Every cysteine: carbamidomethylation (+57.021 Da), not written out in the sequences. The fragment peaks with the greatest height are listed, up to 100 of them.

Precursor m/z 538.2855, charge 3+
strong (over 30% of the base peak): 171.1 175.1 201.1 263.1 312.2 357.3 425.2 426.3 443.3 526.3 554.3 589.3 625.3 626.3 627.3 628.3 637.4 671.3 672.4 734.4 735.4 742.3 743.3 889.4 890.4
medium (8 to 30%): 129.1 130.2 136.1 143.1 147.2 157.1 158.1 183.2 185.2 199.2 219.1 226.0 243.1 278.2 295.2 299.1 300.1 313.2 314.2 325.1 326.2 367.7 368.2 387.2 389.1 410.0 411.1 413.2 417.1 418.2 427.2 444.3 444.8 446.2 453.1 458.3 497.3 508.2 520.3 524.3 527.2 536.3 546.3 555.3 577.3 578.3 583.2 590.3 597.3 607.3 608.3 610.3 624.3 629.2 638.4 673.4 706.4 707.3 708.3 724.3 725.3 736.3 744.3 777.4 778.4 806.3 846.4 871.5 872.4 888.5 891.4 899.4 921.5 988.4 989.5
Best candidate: TPINQAVFDTTIHR (confidence 0.99)
Modified residues: none
Theoretical neutral mass: 1611.8369 Da
Mass error: -1.4 ppm
Matched intensity: 35%
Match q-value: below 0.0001
Source protein: 4-hydroxy-3-methylbut-2-en-1-yl diphosphate synthase (ferredoxin) (ispG, Q10W70)
Residues: 10-23
Taxon: Trichodesmium erythraeum
Observed mass: 1611.835 Da
Fragment matches: 171.1 [a2]; 175.1 [y1]; 199.2 [b2]; 312.2 [y2 or b3]; 425.2 [y3]; 526.3 [y4]; 536.3 [b5-H2O]; 554.3 [b5]; 607.3 [b6-H2O]; 608.3 [b6-NH3]; 610.3 [y5-NH3]; 625.3 [b6]; 627.3 [y5]; 628.3 [y5 13C]; 706.4 [b7-H2O]; 742.3 [y6]; 743.3 [y6 13C]; 871.5 [b8]; 889.4 [y7]; 890.4 [y7 13C]; 988.4 [y8]

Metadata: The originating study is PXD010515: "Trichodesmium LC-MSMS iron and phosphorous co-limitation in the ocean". Derived from Trichodesmium erythraeum IMS101. Conditions of this sample: strain: IMS101. The peptides come from proteins digested with trypsin. Acquisition was done on Orbitrap Fusion. Fragment tolerance: 0.5 m/z.